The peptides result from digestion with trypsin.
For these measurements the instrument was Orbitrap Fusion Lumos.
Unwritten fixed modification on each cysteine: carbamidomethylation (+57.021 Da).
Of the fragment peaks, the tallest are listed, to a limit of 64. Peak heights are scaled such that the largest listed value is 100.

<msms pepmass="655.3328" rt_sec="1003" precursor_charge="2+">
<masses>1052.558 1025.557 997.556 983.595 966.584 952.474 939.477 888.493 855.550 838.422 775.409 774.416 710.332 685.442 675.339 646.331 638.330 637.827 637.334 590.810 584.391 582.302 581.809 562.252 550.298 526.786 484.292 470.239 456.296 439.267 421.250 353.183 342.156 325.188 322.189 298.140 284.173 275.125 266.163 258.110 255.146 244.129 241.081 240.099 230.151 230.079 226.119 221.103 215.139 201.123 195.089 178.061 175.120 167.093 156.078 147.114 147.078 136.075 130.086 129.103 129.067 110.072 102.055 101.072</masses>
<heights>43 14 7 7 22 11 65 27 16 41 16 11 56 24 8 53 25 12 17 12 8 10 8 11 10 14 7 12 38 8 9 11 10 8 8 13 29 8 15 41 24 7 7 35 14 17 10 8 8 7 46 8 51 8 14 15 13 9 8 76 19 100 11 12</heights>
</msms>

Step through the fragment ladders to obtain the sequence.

The precursor sits at m/z 655.3328 with charge 2+, so the neutral mass is 1308.651 Da.

y ions: C-terminus first, starting mass water plus a proton (19.018):
y1 175.120: +156.102 = R
y2 322.189: +147.069 = F
y3 421.250: +99.061 = V
y4 550.298: +129.048 = E
y5 710.332: +160.034 = C(+57.02)
y6 838.422: +128.090 = K
y7 939.477: +101.055 = T
y8 1052.558: +113.081 = L/I
From: last y ion; to: whole peptide (MH+); difference: 257.10 = a gap that fits A + W, or C(+57.02) + P, or E + Q (order open)

So far the sequence reads [257.10 Da]LTKCEVFR, with masses in place of the unread parts. Leu and Ile weigh the same, so both are written L.

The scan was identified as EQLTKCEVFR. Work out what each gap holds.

The gap of 257.10 is EQ, calculated 257.101.
The whole peptide comes to 1308.650 Da, against 1308.651 measured.

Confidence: firm, 99%
Annotated peaks:
mz,ion
101.072,immonium Q
102.055,a_1
175.120,y_1
240.099,b_2-H2O
241.081,b_2-NH3
258.110,b_2
322.189,y_2
353.183,b_3-H2O
421.250,y_3
470.239,y_7++
526.786,y_8++
550.298,y_4
581.809,y_9-H2O++
582.302,y_9-NH3++
590.810,y_9++
646.331,precursor-H2O++
710.332,y_5
838.422,y_6
939.477,y_7
1052.558,y_8